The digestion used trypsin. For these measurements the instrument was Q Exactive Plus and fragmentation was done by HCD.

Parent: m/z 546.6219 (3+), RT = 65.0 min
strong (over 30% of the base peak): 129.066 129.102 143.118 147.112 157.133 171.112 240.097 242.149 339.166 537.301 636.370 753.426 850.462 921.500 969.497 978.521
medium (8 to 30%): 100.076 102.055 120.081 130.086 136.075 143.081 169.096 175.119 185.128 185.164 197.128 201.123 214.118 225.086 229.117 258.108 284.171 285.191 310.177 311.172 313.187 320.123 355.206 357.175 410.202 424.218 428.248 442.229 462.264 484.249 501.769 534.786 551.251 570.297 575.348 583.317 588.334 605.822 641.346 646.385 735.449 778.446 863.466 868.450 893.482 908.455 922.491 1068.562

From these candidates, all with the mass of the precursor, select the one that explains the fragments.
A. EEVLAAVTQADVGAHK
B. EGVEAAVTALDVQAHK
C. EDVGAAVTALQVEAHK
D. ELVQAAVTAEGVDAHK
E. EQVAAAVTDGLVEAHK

Candidate E. How many b and y ions match? 3 for A, 3 for B, 5 for C, 3 for D and 14 for E.

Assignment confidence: secure
Labelled peaks:
mz,ion
102.06,a1
129.10,y1-H2O
130.09,y1-NH3
147.11,y1
214.12,AAA internal
240.10,b2-H2O
242.15,VAA internal
258.11,b2
284.17,y2
313.19,VAAA internal
339.17,b3-H2O
355.21,y3
357.18,b3
410.20,b4-H2O
484.25,y4
534.79,y10++
583.32,y5
605.82,y12++
641.35,y13++
753.43,y7
868.45,y8
969.50,y9
1068.56,y10